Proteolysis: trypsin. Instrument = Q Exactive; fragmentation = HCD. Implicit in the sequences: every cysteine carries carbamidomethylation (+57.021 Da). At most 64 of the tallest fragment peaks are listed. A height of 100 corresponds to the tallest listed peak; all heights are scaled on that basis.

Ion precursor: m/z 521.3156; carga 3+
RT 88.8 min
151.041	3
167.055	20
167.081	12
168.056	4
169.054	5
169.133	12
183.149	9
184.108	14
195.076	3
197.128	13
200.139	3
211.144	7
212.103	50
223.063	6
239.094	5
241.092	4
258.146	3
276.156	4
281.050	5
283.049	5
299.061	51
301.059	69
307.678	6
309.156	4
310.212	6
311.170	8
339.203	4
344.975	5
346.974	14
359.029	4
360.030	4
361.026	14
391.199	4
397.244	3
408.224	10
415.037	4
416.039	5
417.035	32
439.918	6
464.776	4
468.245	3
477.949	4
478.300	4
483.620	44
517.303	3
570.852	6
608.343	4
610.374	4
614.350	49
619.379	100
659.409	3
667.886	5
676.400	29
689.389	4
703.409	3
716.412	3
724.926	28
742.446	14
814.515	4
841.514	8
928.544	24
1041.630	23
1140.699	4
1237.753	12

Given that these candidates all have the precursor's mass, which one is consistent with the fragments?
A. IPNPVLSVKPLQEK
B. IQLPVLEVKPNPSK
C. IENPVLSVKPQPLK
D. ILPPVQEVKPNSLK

Answer A: IPNPVLSVKPLQEK. Matched b and y ion counts: 16 for A, 1 for B, 1 for C and 1 for D.

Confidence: almost certain
Identified fragments: 276.156 is y2; 517.303 is y4; 614.350 is y5; 307.678 is y5^2+; 742.446 is y6; 841.514 is y7; 928.544 is y8; 464.776 is y8^2+; 1041.630 is y9; 1140.699 is y10; 570.852 is y10^2+; 1237.753 is y11; 619.379 is y11^2+; 676.400 is y12^2+; 724.926 is y13^2+; 483.620 is y13^3+; 211.144 is b2; 258.146 is y2-18; 610.374 is y11-18^2+; 667.886 is y12-17^2+; 716.412 is y13-17^2+; 703.409 is b7-18; 183.149 is a2; 169.133 is int. PV-28; 184.108 is int. PN-28; 197.128 is int. PV; 212.103 is int. PN; 309.156 is int. PNP; 310.212 is int. PVL; 311.170 is int. NPV; 339.203 is int. PLQ; 397.244 is int. PVLS; 408.224 is int. PNPV; 468.245 is int. PLQE; 608.343 is int. PNPVLS